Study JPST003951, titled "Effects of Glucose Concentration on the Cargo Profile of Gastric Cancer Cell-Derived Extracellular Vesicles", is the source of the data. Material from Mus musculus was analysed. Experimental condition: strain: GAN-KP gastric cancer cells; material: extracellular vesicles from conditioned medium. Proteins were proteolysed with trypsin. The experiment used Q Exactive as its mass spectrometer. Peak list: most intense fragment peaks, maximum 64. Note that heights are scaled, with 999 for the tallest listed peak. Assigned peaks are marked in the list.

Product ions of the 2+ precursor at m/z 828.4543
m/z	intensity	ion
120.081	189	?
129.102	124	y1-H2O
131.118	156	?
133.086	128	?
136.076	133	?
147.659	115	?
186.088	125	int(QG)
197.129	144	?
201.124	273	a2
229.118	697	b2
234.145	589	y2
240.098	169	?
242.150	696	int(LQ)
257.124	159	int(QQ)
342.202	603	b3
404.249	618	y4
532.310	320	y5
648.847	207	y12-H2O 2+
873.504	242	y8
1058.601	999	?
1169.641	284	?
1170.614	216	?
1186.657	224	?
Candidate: LDLQQGQDLLQGLSK, probability 99%
PTMs: none; Elemental formula: C71H122N20O25; Precursor error: +3.0 ppm; Cleavages seen: 6 of 14; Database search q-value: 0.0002; Species: Mus musculus; Neutral mass: 1654.894 Da; Order not fixed by the main ion series: L1-D2, Q4-Q7, D8-L10, G12-L13, S14-K15